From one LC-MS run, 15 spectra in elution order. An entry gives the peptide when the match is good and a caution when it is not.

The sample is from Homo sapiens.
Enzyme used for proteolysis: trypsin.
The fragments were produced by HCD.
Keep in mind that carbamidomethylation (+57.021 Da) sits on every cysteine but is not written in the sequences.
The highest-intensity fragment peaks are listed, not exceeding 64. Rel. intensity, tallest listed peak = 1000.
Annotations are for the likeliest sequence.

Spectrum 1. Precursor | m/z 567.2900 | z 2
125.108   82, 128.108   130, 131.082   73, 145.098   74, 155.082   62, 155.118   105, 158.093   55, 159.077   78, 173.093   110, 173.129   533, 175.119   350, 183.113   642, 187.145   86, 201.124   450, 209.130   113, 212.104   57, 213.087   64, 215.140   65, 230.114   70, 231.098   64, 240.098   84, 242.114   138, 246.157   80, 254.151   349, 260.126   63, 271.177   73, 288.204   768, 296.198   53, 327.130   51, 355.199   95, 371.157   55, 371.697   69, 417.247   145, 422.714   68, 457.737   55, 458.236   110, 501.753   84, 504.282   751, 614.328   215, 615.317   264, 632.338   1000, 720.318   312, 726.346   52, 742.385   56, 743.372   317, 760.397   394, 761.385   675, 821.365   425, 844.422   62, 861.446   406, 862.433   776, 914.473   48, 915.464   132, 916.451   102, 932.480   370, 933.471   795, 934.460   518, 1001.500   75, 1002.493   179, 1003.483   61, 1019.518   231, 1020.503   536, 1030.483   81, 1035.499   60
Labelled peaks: 131.082 (internal SA-28); 145.098 (internal AT-28); 155.082 (internal AT-18); 158.093 (y1-17); 159.077 (internal SA); 173.093 (internal AT); 173.129 (a2); 175.119 (y1); 183.113 (b2-18); 201.124 (b2); 212.104 (internal TQ-18); 230.114 (internal TQ); 242.114 (internal SAT-18); 254.151 (b3-18); 260.126 (internal SAT); 271.177 (y2-17); 288.204 (y2); 355.199 (b4-18); 371.697 (y6-18(2+)); 417.247 (y3); 422.714 (y7-17(2+)); 457.737 (y8-18(2+)); 458.236 (y8-17(2+)); 501.753 (y9-17(2+)); 504.282 (y4); 614.328 (y5-18); 615.317 (y5-17); 632.338 (y5); 742.385 (y6-18); 743.372 (y6-17); 760.397 (y6); 844.422 (y7-17); 861.446 (y7); 914.473 (y8-18); 915.464 (y8-17); 932.480 (y8); 1001.500 (y9-18); 1002.493 (y9-17); 1019.518 (y9)
Call: LSATQQSELR via the M+1 peak (moderate) or LSATQ(deam)QSELR (very low)
Either deamidation, or the instrument picked a heavier isotope.

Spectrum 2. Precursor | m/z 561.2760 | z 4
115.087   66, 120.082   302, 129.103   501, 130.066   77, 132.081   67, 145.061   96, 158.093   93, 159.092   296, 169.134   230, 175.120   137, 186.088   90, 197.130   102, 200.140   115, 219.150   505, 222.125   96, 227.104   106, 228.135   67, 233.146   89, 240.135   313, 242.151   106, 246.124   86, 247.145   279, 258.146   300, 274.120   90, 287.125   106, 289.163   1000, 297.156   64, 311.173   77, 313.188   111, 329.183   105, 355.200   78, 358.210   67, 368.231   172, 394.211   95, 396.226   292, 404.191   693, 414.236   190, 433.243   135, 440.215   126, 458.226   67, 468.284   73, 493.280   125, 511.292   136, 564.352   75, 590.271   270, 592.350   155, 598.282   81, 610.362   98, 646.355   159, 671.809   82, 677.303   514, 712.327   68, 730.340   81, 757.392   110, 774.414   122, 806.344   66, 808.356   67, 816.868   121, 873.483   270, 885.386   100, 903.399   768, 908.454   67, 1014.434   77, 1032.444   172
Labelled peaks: 145.061 (internal SG); 158.093 (y1-17); 159.092 (immonium W); 169.134 (internal VP-28); 175.120 (y1); 186.088 (internal GQ); 197.130 (internal VP); 200.140 (internal AK); 227.104 (internal EP); 240.135 (b2-18); 246.124 (internal SW-28); 247.145 (b5-18(2+)); 258.146 (b2); 274.120 (internal SW); 287.125 (y5-17(2+)); 289.163 (y3); 297.156 (b3-18); 311.173 (internal EAK-18); 329.183 (internal EAK); 355.200 (internal KEP); 396.226 (b4-18); 404.191 (y4); 414.236 (b4); 458.226 (internal EAKE); 493.280 (b5-18); 511.292 (b5); 590.271 (y5); 592.350 (b6-18); 598.282 (internal PVSGQE); 610.362 (b6); 671.809 (y12-18(2+)); 677.303 (y6); 806.344 (y7); 808.356 (y15-17(2+)); 816.868 (y15(2+)); 885.386 (y8-18); 903.399 (y8); 1014.434 (y9-18); 1032.444 (y9)
Call: EKGVPVSGQEAKEPESWDGGR (very high)
Chemical formula: C95H148N28O35 | Bonds covered: 12 of 20

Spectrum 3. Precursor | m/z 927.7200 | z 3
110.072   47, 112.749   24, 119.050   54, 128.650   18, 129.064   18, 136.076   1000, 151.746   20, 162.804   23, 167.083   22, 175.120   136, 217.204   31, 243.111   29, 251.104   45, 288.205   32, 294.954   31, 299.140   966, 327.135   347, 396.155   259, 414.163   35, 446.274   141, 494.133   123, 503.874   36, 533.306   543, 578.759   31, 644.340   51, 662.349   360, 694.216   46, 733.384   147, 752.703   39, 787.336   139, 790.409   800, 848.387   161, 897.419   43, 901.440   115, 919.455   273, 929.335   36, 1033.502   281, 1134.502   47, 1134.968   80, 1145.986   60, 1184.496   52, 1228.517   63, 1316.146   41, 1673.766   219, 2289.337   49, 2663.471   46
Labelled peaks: 110.072 (immonium H); 136.076 (immonium Y); 175.120 (y1); 243.111 (internal NQ); 251.104 (internal YS); 288.205 (y2); 396.155 (internal EEH); 446.274 (y4); 533.306 (y5); 644.340 (y6-18); 662.349 (y6); 733.384 (y7); 790.409 (y8); 897.419 (y17-17(2+)); 901.440 (y9-18); 919.455 (y9); 1033.502 (y10); 1673.766 (y16)
Call: (ac)-YYSPCEEHPAETNQNEGAESGTIR (high)
Chemical formula: C115H169N33O46S | Bonds covered: 10 of 23 | Source protein: Rho guanine nucleotide exchange factor 35 (ARHGEF35, A5YM69)

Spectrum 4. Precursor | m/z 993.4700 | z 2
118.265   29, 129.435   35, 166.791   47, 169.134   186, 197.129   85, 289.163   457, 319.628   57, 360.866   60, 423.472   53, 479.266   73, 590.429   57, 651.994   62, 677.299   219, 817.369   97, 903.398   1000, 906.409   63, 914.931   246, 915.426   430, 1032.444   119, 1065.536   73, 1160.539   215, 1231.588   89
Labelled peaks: 169.134 (internal VP-28); 197.129 (internal VP); 289.163 (y3); 479.266 (b6-18); 677.299 (y6); 817.369 (y15(2+)); 903.398 (y8); 906.409 (b18(2+)); 915.426 (y17(2+)); 1032.444 (y9); 1065.536 (b11-18); 1160.539 (y10); 1231.588 (y11)
Call: GVPVSGQ(deam)EAKEPESWDGGR (high) or GVPVSGQEAKEPESWDGGR via the M+1 peak (very low)
Either deamidation, or the instrument picked a heavier isotope.
Chemical formula: C84H128N24O32 | Bonds covered: 9 of 18

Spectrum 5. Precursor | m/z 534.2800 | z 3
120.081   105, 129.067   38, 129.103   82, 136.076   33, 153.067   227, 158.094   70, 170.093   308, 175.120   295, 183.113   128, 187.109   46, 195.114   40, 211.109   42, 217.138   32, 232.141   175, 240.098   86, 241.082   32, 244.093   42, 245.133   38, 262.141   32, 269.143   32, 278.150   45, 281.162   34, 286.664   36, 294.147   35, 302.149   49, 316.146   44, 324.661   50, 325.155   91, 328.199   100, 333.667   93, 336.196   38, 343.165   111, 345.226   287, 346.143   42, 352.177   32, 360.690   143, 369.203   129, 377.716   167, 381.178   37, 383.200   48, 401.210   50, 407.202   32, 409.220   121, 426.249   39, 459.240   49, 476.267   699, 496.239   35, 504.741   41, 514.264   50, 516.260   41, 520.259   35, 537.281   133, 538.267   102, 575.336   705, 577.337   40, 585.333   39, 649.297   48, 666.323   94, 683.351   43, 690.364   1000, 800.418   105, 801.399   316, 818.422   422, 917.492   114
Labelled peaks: 158.094 (y1-17); 175.120 (y1); 217.138 (internal ML-28); 232.141 (y2); 244.093 (internal QD); 245.133 (internal ML); 281.162 (b2-18); 328.199 (y3-17); 333.667 (b5-18(2+)); 343.165 (internal VQD); 345.226 (y3); 346.143 (internal DVM); 383.200 (b6-18(2+)); 409.220 (b3-18); 476.267 (y4); 504.741 (b8-18(2+)); 514.264 (internal KQEQ); 538.267 (b4-18); 575.336 (y5); 666.323 (b5-18); 690.364 (y6); 800.418 (y7-18); 801.399 (y7-17); 818.422 (y7); 917.492 (y8)
Call: (ac)-QKQEQVQDVMLGR (high)
Chemical formula: C66H113N21O23S | Bonds covered: 8 of 12

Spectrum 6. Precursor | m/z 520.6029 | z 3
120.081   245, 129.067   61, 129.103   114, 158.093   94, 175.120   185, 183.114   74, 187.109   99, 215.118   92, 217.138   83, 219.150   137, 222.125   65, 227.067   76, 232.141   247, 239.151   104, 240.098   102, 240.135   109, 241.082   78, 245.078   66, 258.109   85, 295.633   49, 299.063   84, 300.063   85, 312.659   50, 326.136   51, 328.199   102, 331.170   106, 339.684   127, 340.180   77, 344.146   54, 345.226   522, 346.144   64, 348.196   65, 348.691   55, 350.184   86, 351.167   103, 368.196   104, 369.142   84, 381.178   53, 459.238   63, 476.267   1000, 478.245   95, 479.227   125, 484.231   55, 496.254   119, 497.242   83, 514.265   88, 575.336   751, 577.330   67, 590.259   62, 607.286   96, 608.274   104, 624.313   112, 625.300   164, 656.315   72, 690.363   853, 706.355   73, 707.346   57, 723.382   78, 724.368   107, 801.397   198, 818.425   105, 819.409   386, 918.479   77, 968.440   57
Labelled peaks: 158.093 (y1-17); 175.120 (y1); 215.118 (y2-17); 232.141 (y2); 239.151 (b2-18); 240.098 (internal QE-18); 240.135 (b2-17); 245.078 (internal Q(deam)D); 258.109 (internal QE); 312.659 (b5-18(2+)); 328.199 (y3-17); 344.146 (internal VQ(deam)D); 345.226 (y3); 346.144 (internal DVM); 368.196 (b3-17); 459.238 (y4-17); 476.267 (y4); 484.231 (b8-18(2+)); 496.254 (b4-18); 497.242 (b4-17); 514.265 (b4); 575.336 (y5); 624.313 (b5-18); 625.300 (b5-17); 656.315 (b11-17(2+)); 690.363 (y6); 723.382 (b6-18); 724.368 (b6-17); 801.397 (y7-18); 819.409 (y7); 918.479 (y8); 968.440 (b8-17)
Call: QKQEQVQ(deam)DVMLGR (very high)
Chemical formula: C64H110N20O23S | Bonds covered: 9 of 12

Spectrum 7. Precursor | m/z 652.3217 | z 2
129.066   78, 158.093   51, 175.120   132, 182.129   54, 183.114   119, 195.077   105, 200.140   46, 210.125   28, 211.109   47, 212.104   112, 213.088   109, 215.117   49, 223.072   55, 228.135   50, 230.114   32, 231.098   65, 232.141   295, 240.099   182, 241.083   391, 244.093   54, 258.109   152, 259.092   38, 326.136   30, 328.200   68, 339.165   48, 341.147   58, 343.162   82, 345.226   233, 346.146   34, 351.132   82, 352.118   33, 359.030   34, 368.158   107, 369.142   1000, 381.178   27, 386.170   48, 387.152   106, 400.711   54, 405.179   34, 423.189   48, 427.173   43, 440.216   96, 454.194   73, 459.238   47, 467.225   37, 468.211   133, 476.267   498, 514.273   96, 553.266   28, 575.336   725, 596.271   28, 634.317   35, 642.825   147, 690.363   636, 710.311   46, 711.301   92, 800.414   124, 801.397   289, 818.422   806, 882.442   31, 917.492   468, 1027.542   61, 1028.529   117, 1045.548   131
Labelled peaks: 158.093 (y1-17); 175.120 (y1); 200.140 (internal QV-28); 215.117 (y2-17); 228.135 (internal QV); 230.114 (a2); 232.141 (y2); 240.099 (b2-18); 241.083 (b2-17); 244.093 (internal QD); 258.109 (b2); 328.200 (y3-17); 343.162 (internal VQD); 345.226 (y3); 346.146 (internal DVM); 368.158 (b3-18); 369.142 (b3-17); 386.170 (b3); 400.711 (y7-18(2+)); 459.238 (y4-17); 467.225 (b4-18); 468.211 (b4-17); 476.267 (y4); 514.273 (y9-18(2+)); 575.336 (y5); 596.271 (b5-17); 642.825 (parent-18(2+)); 690.363 (y6); 710.311 (b6-18); 711.301 (b6-17); 800.414 (y7-18); 801.397 (y7-17); 818.422 (y7); 917.492 (y8); 1027.542 (y9-18); 1028.529 (y9-17); 1045.548 (y9)
Call: QEQVQDVMLGR via the M+1 peak (high)
Chemical formula: C53H91N17O19S | Bonds covered: 9 of 10

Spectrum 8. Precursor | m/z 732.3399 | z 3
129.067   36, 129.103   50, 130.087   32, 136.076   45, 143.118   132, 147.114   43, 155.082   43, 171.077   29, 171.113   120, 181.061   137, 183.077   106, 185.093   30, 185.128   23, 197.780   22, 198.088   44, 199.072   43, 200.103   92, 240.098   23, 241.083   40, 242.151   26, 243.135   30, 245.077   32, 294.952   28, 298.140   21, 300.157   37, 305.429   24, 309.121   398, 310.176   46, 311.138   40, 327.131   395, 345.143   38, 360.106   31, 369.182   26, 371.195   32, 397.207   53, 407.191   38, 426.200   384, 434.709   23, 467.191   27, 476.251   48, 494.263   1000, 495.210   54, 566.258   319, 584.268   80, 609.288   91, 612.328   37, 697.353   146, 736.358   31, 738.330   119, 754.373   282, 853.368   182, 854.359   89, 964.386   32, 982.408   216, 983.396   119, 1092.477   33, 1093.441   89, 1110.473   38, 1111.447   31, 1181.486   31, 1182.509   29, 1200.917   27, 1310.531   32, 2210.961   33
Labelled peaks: 129.103 (y1-18); 130.087 (y1-17); 136.076 (immonium Y); 143.118 (internal LG-28); 147.114 (y1); 171.113 (internal LG); 185.093 (internal PS); 185.128 (internal AL); 199.072 (b2-18); 200.103 (internal AQ); 242.151 (internal ALG); 243.135 (internal LE); 245.077 (internal ED); 300.157 (internal GLE); 310.176 (y2); 327.131 (b3-18); 345.143 (b3); 360.106 (internal DED); 371.195 (internal GLEA); 397.207 (y3); 426.200 (b4-18); 476.251 (y4-18); 494.263 (y4); 584.268 (b6-18); 609.288 (y5); 697.353 (b7-18); 738.330 (y6); 754.373 (b8-18); 853.368 (y7); 964.386 (y8-18); 982.408 (y8); 1093.441 (y9-17); 1110.473 (y9); 1181.486 (y10); 1310.531 (y11)
Call: (ac)-SSQVSALGLEAQEDEDPSYK (high)
Chemical formula: C92H143N23O39 | Bonds covered: 12 of 19

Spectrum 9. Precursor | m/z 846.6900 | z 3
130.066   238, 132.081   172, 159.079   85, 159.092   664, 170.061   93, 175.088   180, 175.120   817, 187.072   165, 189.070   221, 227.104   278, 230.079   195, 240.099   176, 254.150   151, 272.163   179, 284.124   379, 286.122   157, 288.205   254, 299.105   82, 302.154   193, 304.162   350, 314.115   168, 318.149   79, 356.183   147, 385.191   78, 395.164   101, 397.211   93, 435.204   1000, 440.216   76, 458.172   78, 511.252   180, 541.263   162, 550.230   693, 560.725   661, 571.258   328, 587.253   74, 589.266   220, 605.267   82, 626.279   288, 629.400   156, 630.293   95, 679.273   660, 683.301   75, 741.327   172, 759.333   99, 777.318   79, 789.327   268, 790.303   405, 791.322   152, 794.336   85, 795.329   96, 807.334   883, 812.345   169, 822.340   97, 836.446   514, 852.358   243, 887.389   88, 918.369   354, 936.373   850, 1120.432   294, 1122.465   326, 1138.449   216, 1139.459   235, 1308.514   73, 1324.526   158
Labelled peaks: 159.079 (internal TG); 159.092 (immonium W); 175.120 (y1); 187.072 (internal GE); 189.070 (b2); 227.104 (internal EP); 230.079 (internal ND); 254.150 (internal GLT-18); 272.163 (internal GLT); 284.124 (internal GEP); 302.154 (b3); 304.162 (y2); 385.191 (b4-18); 395.164 (y6-18(2+)); 397.211 (internal PEGL); 435.204 (y3); 511.252 (internal PEGLN); 550.230 (y4); 560.725 (y8-18(2+)); 571.258 (b6-18); 589.266 (b6); 626.279 (internal PEGLND); 679.273 (y5); 789.327 (y6-18); 790.303 (y6-17); 807.334 (y6); 918.369 (y7-18); 936.373 (y7); 1120.432 (y8-18); 1138.449 (y8); 1139.459 (y8 13C); 1324.526 (y10)
Call: MGLTGEPEGLNDGEW(ox)EQEDMER (low) or M(ox)GLTGEPEGLNDGEWEQEDMER (low)
These differ only in where the modification sits.

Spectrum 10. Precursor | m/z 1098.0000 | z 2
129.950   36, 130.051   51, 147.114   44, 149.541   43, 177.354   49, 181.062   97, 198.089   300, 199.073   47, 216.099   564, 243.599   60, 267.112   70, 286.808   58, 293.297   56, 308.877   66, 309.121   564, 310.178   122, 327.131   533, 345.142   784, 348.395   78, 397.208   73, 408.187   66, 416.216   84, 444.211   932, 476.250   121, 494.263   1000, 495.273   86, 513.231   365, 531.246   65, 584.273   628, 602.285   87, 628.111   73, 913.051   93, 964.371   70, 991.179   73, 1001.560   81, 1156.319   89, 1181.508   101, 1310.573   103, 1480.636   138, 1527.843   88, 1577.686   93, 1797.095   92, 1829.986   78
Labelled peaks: 130.051 (b1); 147.114 (y1); 198.089 (internal SQ-18); 199.073 (b2-18); 216.099 (internal SQ); 310.178 (y2); 327.131 (b3-18); 345.142 (b3); 397.208 (y3); 416.216 (a4); 444.211 (b4); 476.250 (y4-18); 494.263 (y4); 513.231 (b5-18); 531.246 (b5); 584.273 (b6-18); 602.285 (b6); 1181.508 (y10); 1480.636 (y13)
Call: (ac)-SSQVSALGLEAQEDEDPSYK (high)
Chemical formula: C92H143N23O39 | Bonds covered: 11 of 19

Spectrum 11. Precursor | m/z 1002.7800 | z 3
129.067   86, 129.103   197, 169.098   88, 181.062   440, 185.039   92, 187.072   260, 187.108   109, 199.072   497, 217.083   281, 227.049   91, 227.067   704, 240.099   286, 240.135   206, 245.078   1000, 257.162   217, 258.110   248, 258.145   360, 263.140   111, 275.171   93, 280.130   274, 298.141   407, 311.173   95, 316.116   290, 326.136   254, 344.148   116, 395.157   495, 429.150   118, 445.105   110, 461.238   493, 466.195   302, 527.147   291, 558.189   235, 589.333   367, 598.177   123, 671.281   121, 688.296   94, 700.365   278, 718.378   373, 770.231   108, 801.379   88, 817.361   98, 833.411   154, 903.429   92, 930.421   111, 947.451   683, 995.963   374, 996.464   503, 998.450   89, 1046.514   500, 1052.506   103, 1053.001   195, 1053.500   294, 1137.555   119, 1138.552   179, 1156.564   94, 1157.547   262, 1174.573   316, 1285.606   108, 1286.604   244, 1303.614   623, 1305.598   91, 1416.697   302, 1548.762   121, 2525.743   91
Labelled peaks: 129.103 (y1-18); 257.162 (y2-18); 258.145 (y2-17); 275.171 (y2); 316.116 (internal GEE); 461.238 (y4); 589.333 (y5); 700.365 (y6-18); 718.378 (y6); 833.411 (y7); 930.421 (y8-17); 947.451 (y8); 995.963 (y17(2+)); 996.464 (y17(2+) 13C); 1046.514 (y9); 1052.506 (y18(2+)); 1053.001 (y18(2+) 13C); 1053.500 (y18(2+) 13C2); 1137.555 (y20(2+)); 1156.564 (y10-18); 1157.547 (y10-17); 1174.573 (y10); 1285.606 (y11-18); 1286.604 (y11-17); 1303.614 (y11); 1416.697 (y12)
Call: (carb)-EDVCADGLLGEEQMIEQVNDEKGEQK (very high)
Chemical formula: C121H196N34O51S2 | Bonds covered: 13 of 25

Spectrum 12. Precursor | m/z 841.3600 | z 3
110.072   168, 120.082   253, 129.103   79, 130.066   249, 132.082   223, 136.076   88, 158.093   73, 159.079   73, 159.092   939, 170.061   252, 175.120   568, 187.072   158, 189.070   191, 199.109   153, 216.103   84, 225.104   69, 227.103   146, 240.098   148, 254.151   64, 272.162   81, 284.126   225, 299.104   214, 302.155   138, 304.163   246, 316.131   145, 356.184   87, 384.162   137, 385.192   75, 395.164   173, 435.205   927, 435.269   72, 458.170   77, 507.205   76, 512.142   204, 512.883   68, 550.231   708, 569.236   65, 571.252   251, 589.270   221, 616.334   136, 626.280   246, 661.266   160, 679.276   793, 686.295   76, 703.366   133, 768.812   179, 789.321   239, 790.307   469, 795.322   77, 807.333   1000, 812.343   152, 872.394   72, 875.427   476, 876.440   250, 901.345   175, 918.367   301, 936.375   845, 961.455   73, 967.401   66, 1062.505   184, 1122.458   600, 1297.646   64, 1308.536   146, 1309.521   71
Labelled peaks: 158.093 (y1-17); 159.079 (internal TG); 159.092 (immonium W); 175.120 (y1); 187.072 (internal GE); 189.070 (b2); 199.109 (internal EP-28); 227.103 (internal EP); 254.151 (internal GLT-18); 272.162 (internal GLT); 284.126 (internal GEP); 302.155 (b3); 304.163 (y2); 316.131 (internal EW); 385.192 (b4-18); 395.164 (y6-18(2+)); 435.205 (y3); 550.231 (y4); 571.252 (b6-18); 589.270 (b6); 626.280 (internal PEGLND); 661.266 (y5-18); 679.276 (y5); 789.321 (y6-18); 790.307 (y6-17); 807.333 (y6); 872.394 (b9); 918.367 (y7-18); 936.375 (y7); 967.401 (y16(2+)); 1122.458 (y8); 1308.536 (y10)
Call: MGLTGEPEGLNDGEWEQEDMER (very high)
Chemical formula: C103H156N28O42S2 | Bonds covered: 13 of 21

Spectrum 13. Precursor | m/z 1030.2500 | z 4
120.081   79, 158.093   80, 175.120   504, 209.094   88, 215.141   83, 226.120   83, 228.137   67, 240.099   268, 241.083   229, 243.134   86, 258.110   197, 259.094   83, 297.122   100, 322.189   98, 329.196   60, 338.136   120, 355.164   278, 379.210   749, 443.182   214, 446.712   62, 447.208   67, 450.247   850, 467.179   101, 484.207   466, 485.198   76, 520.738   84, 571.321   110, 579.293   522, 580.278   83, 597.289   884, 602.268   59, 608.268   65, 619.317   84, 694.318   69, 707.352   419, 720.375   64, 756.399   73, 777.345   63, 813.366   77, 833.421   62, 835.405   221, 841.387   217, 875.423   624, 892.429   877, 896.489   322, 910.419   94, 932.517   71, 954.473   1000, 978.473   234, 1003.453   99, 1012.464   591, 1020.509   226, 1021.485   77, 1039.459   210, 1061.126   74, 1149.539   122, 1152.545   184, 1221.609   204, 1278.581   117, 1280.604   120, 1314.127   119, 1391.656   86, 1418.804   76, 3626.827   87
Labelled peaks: 120.081 (immonium F); 158.093 (y1-17); 175.120 (y1); 240.099 (internal EAG-18); 258.110 (internal EAG); 322.189 (y2); 355.164 (internal PQE); 379.210 (y3); 443.182 (internal PSEE); 446.712 (y8(2+)); 450.247 (y4); 579.293 (y5); 707.352 (y6); 835.405 (y7); 892.429 (y8); 1003.453 (y9-17); 1149.539 (y10); 1278.581 (y11); 1391.656 (y12)
Call: (ac)-QGEELPSEELQESQGLLHPQEVQVLEEQGQQEAGFR (high)
Chemical formula: C175H273N49O66 | Bonds covered: 11 of 35 | Source protein: Rho guanine nucleotide exchange factor 35 (ARHGEF35, A5YM69)

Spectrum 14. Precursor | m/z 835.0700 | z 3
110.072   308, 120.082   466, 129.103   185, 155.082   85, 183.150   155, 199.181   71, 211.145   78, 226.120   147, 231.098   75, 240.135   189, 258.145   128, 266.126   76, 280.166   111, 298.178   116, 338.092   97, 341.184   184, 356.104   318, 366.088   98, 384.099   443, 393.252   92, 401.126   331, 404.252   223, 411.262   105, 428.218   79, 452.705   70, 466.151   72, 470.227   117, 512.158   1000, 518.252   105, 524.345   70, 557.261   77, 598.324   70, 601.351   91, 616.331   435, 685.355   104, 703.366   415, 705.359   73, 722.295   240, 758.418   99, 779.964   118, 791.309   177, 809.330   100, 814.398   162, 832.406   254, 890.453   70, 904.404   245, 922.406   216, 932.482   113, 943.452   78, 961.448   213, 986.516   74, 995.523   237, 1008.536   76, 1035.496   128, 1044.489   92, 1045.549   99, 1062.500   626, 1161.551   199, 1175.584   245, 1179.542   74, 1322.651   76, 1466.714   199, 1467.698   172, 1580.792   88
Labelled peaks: 110.072 (immonium H); 120.082 (immonium F); 129.103 (y1-18); 258.145 (y2-18); 280.166 (internal PIS-18); 298.178 (internal PIS); 341.184 (internal PDK); 404.252 (y3); 411.262 (internal PISL); 428.218 (internal SPDK); 470.227 (internal PDKE); 524.345 (internal PISLL); 598.324 (y5-18); 616.331 (y5); 685.355 (y6-18); 703.366 (y6); 814.398 (y7-18); 832.406 (y7); 890.453 (y16(2+)); 961.448 (y8); 986.516 (y18-18(2+)); 995.523 (y18(2+)); 1044.489 (y9-18); 1062.500 (y9); 1175.584 (y10); 1322.651 (y11); 1466.714 (y13)
Call: CSHQ(deam)PISLLGSFLTEESPDKEK (moderate) or CSHQPISLLGSFLTEESPDKEK via the M+1 peak (very low)
Either deamidation, or the instrument picked a heavier isotope.
Source protein: Rho guanine nucleotide exchange factor 35 (ARHGEF35, A5YM69)

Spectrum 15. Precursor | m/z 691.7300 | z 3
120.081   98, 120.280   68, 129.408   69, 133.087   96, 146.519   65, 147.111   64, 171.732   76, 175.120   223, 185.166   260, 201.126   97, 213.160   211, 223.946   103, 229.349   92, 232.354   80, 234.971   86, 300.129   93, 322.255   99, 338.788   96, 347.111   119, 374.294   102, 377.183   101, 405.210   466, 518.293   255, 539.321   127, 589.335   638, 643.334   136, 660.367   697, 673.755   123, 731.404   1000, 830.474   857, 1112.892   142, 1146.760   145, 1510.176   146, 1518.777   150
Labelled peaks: 175.120 (y1); 185.166 (a2); 213.160 (b2); 405.210 (y3); 518.293 (y4); 589.335 (y5); 660.367 (y6); 731.404 (y7); 830.474 (y8)
Call: VLIYN(deam)GQLDIIVAAALTER (low) or VLIYNGQLDIIVAAALTER via the M+1 peak (very low) or VLIYNGQ(deam)LDIIVAAALTER (very low)
Source protein: Probable serine carboxypeptidase CPVL (CPVL, Q9H3G5)